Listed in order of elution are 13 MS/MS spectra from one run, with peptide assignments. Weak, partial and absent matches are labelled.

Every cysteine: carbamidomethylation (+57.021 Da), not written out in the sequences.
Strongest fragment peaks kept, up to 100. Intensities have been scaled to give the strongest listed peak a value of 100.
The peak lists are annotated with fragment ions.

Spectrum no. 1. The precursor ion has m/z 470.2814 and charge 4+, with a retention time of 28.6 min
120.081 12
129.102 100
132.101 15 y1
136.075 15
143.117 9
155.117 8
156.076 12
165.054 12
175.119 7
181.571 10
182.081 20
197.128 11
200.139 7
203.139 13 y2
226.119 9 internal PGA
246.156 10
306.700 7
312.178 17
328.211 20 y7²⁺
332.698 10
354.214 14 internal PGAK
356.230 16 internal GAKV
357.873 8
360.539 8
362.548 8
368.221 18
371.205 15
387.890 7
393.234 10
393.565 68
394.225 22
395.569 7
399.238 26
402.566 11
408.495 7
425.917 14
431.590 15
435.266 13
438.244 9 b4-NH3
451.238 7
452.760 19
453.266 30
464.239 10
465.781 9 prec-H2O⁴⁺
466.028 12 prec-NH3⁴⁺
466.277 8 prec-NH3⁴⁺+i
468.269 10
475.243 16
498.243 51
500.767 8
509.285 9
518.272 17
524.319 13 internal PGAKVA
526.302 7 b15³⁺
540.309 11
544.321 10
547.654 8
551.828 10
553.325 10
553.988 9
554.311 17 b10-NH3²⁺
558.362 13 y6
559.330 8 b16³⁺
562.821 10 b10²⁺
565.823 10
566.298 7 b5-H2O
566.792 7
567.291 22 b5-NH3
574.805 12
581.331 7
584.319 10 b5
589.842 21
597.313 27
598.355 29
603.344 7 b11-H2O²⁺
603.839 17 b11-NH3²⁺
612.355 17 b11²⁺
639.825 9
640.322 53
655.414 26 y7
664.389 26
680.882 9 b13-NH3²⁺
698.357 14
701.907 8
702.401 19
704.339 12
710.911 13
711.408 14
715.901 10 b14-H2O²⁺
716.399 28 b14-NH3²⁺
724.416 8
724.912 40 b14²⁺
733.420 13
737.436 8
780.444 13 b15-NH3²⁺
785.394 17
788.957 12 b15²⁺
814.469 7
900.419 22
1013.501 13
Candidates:
* QLRGEAGKRQVPGAKVAL, very likely, 90%
Formula: C81H144N28O23 | Measured neutral mass: 1877.096 Da

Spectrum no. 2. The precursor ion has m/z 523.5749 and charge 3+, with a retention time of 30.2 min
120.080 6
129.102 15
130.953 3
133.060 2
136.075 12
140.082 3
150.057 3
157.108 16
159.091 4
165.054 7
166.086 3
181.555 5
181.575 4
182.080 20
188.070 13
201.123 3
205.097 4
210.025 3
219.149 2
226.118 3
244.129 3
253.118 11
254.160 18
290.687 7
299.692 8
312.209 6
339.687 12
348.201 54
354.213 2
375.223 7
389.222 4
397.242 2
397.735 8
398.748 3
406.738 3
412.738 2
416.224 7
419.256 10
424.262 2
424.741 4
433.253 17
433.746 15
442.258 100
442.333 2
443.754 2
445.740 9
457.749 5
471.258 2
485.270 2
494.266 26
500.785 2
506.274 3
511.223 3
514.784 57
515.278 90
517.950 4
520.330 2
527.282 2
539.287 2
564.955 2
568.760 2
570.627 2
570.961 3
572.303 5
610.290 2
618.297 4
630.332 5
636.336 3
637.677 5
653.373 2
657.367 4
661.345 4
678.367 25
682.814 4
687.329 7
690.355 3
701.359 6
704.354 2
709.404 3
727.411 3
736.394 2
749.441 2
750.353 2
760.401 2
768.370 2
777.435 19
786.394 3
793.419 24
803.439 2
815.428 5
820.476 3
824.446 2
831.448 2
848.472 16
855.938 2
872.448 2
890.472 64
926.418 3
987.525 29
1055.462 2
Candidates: unassigned
Measured neutral mass: 1567.703 Da

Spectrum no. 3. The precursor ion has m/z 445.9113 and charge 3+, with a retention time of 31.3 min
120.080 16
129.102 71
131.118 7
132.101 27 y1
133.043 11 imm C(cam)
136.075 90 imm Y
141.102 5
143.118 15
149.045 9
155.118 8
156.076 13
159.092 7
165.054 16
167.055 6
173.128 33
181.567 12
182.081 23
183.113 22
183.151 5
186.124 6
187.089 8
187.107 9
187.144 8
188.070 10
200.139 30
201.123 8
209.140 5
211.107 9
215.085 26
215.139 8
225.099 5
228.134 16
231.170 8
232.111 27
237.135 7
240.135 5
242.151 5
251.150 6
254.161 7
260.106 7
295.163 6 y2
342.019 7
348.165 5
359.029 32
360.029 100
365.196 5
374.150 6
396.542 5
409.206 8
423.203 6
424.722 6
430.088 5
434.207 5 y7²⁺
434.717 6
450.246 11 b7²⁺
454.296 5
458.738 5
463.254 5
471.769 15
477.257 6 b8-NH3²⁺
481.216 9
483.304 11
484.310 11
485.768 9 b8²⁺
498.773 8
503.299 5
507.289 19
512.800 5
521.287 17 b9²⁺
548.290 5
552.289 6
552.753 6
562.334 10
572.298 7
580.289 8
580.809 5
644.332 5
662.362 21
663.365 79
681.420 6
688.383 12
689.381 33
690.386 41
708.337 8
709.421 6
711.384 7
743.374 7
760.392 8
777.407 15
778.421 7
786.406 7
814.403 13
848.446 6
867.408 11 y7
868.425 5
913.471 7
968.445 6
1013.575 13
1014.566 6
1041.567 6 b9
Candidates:
* KVLQRNCAAYL, long shot, 35%
* KVIQRNCAAYL, long shot, 35%
* none of these, long shot, 30%
Mass alone cannot separate the I and L versions.
Measured neutral mass: 1334.712 Da

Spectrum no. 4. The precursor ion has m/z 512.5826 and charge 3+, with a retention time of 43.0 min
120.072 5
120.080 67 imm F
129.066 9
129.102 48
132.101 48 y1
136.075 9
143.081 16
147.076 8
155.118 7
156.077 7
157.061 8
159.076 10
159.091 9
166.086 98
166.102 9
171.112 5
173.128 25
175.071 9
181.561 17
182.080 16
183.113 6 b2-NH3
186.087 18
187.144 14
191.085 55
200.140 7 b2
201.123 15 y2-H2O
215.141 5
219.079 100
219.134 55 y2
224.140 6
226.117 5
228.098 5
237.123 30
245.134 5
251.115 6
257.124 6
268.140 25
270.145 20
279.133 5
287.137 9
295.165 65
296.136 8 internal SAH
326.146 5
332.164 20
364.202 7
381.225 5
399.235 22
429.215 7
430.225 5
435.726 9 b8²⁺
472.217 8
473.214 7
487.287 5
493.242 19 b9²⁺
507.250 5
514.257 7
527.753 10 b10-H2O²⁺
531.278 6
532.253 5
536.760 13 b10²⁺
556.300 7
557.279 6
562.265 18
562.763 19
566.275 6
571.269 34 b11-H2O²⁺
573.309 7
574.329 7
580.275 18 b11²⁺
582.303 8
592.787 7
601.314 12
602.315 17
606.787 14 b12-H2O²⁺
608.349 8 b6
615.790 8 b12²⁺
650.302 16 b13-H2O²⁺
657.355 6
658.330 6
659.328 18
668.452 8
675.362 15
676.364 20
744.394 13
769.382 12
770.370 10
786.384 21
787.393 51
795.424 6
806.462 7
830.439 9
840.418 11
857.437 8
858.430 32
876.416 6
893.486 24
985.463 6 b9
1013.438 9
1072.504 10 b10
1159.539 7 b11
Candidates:
* KAISAHFDDSSASSL, near certain, 99%
Formula: C65H102N18O25 | Measured neutral mass: 1534.726 Da

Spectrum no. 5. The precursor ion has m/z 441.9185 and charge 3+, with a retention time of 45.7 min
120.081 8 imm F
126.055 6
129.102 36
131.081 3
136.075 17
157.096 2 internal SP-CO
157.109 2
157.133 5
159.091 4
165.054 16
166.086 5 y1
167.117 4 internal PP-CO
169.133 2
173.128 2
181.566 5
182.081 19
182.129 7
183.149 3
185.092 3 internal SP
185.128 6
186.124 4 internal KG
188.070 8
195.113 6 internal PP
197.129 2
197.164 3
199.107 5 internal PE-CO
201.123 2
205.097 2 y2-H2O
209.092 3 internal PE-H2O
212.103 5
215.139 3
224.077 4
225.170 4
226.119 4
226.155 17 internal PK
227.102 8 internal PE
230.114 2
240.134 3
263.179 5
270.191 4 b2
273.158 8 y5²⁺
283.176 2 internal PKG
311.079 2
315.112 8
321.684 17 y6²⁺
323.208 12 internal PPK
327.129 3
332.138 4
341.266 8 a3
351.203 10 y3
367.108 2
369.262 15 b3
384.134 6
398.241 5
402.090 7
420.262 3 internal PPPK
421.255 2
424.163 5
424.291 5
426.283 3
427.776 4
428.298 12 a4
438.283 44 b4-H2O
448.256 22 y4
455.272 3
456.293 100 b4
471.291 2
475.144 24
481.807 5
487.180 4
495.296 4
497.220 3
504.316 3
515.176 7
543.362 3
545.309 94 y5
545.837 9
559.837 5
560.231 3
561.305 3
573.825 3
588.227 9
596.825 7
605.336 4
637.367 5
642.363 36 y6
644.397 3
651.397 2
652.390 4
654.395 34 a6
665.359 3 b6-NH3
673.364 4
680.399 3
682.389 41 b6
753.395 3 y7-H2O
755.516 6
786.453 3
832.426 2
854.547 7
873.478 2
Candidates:
* RLVSPEPPPKGF, near certain, 99%
Formula: C62H98N16O16 | Measured neutral mass: 1322.734 Da

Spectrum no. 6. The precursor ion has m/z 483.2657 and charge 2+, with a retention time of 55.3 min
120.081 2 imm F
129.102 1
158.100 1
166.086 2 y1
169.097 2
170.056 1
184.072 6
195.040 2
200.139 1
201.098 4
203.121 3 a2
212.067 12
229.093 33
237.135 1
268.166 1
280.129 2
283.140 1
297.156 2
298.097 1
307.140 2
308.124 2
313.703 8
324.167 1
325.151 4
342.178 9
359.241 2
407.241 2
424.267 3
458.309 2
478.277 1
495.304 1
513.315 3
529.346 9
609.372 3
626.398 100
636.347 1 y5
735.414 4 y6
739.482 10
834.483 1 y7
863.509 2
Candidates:
* MVVTRNVF, very likely, 90%
Formula: C43H72N12O11S | Measured neutral mass: 964.517 Da

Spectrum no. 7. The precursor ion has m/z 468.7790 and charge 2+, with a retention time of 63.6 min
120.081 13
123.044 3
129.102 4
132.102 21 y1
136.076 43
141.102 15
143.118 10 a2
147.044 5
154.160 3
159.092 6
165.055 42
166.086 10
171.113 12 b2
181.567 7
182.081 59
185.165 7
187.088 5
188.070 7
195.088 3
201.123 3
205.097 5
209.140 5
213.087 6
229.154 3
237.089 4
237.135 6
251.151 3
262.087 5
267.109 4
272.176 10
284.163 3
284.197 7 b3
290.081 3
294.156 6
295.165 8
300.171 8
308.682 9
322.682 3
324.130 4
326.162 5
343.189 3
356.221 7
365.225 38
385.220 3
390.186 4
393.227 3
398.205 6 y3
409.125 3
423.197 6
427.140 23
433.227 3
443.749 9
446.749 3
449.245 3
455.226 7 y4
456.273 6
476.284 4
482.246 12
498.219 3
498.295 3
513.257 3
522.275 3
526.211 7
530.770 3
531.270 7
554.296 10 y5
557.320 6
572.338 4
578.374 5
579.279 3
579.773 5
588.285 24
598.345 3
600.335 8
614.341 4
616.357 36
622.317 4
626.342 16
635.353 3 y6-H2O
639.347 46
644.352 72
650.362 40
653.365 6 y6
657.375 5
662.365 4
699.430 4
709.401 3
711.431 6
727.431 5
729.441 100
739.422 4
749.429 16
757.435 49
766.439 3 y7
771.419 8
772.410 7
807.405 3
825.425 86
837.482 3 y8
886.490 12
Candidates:
* VALVVGHEL, very likely, 90%
Formula: C43H73N11O12 | Measured neutral mass: 935.543 Da

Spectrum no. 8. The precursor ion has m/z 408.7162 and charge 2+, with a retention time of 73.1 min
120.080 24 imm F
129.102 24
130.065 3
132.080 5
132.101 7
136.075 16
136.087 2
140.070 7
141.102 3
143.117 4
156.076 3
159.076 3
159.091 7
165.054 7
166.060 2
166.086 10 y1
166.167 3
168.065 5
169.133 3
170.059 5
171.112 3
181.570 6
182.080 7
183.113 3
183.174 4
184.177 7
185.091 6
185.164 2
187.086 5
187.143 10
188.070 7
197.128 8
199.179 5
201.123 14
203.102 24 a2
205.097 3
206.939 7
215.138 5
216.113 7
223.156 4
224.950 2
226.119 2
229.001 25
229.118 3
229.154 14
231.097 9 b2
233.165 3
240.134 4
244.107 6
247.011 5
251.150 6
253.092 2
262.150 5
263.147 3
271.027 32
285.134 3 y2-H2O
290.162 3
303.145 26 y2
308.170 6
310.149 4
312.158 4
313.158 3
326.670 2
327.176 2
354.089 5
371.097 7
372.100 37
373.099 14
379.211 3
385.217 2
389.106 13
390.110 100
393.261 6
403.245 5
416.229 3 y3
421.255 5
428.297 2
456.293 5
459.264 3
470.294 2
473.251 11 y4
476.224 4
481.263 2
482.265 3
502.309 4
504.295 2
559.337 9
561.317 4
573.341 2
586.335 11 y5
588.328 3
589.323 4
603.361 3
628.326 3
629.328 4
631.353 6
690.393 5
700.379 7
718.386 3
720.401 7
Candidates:
* TELGLHF, likely, 80%
* none of these, long shot, 20%
Measured neutral mass: 815.418 Da

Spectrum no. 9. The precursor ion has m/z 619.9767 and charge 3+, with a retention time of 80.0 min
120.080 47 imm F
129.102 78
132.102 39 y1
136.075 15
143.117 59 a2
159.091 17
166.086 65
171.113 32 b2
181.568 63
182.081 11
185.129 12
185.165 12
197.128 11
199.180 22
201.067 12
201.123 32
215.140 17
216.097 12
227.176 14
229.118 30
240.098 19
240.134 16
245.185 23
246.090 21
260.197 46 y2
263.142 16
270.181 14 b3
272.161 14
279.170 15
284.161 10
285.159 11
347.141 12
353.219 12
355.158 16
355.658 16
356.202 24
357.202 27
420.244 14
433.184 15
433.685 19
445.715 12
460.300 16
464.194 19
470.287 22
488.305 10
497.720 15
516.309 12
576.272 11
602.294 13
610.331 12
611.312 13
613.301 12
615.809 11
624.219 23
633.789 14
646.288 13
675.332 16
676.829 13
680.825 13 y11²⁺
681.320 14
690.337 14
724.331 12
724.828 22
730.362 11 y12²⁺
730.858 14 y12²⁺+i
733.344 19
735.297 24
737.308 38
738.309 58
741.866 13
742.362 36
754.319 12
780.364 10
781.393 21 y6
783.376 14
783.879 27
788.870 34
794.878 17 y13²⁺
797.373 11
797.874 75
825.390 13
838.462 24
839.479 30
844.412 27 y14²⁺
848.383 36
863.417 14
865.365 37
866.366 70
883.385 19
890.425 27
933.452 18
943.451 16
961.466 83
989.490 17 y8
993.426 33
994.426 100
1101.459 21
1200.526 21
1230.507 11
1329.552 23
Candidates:
* GIVEVENQAHCDFVKL, very likely, 90%
Formula: C81H128N22O26S | Measured neutral mass: 1856.908 Da

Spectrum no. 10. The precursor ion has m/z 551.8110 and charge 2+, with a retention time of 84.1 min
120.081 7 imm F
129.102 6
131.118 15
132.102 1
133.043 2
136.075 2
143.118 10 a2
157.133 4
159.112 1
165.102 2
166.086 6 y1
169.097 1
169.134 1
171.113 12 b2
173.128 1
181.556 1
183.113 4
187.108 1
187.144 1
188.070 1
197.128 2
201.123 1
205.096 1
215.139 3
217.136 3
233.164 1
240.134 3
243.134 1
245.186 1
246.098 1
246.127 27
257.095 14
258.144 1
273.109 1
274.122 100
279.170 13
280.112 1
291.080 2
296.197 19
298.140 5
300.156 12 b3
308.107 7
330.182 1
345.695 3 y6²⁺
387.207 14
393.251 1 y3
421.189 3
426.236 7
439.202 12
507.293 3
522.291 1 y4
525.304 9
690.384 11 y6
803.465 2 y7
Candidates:
* GIEIPAEKVF, near certain, 99%
Formula: C52H83N11O15 | Measured neutral mass: 1101.607 Da

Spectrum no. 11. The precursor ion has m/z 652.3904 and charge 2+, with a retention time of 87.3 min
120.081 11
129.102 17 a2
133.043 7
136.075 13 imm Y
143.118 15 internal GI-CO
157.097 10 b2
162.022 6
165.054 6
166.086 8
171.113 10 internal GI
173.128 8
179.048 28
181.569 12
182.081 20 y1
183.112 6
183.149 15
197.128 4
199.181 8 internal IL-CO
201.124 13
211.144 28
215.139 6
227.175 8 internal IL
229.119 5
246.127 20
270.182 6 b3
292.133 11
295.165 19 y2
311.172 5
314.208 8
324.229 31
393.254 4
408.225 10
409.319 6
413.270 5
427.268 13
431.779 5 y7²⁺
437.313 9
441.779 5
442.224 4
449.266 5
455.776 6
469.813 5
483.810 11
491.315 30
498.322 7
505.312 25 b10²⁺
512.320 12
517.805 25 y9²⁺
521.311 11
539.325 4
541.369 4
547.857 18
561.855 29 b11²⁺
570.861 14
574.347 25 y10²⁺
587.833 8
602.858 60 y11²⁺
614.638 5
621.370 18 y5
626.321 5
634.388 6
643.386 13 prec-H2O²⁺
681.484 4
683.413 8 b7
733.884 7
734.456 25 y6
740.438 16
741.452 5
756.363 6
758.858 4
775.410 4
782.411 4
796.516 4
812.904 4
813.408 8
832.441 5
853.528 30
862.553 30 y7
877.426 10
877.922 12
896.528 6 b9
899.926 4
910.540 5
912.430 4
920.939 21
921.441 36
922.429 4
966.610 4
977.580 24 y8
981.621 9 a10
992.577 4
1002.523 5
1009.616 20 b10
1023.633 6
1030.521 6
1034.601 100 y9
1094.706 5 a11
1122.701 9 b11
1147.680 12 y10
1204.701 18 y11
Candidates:
* VGIGDKIRGILY, near certain, 99%
Formula: C60H102N16O16 | Measured neutral mass: 1302.766 Da

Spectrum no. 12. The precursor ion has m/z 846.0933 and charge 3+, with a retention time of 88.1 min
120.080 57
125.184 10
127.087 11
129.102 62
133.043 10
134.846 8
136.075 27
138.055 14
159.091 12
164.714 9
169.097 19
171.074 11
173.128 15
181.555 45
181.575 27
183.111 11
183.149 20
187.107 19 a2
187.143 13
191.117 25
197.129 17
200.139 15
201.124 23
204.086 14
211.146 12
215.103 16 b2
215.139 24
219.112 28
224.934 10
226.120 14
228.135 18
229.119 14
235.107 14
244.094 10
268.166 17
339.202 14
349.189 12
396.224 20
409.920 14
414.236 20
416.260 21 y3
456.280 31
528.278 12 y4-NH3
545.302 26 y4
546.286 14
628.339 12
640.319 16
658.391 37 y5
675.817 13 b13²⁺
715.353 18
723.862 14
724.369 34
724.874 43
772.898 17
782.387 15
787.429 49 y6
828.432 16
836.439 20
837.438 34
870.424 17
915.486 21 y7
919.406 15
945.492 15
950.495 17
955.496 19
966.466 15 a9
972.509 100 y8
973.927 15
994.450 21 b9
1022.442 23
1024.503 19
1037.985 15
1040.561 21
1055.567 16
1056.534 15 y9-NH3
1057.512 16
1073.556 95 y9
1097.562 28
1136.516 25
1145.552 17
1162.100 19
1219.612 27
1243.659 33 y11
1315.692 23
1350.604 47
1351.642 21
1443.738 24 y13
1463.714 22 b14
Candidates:
* VDENNLTAHVEAGITGQELERQL, near certain, 99%
Formula: C106H174N32O40 | Measured neutral mass: 2535.258 Da

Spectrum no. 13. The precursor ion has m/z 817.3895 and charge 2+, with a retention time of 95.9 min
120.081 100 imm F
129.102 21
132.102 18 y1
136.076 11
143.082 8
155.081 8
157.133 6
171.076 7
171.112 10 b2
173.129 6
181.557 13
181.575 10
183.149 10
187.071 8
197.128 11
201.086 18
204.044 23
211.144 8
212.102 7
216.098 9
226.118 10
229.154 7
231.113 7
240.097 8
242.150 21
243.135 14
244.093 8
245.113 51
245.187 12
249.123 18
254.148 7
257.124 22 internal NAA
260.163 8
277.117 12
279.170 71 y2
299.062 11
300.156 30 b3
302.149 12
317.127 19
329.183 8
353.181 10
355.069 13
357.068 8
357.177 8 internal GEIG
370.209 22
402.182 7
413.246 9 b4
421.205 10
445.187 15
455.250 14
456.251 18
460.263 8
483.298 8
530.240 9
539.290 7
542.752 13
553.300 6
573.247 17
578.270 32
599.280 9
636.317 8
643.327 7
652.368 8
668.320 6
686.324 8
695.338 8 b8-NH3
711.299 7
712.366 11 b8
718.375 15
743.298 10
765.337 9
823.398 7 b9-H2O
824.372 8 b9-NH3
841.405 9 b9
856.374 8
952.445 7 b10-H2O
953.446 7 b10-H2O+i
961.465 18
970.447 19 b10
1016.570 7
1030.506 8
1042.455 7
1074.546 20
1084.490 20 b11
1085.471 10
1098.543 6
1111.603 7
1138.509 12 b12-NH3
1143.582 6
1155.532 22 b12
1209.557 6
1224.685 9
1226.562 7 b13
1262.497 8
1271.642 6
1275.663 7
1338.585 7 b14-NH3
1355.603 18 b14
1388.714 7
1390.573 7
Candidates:
* IGEIGGNAEENAAEFL, near certain, 99%
Formula: C70H108N18O27 | Measured neutral mass: 1632.764 Da

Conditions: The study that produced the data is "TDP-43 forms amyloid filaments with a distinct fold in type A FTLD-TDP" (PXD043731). Material from Homo sapiens was analysed. Protein digestion was performed with chymotrypsin. Fragmentation: HCD; instrument: Orbitrap Eclipse.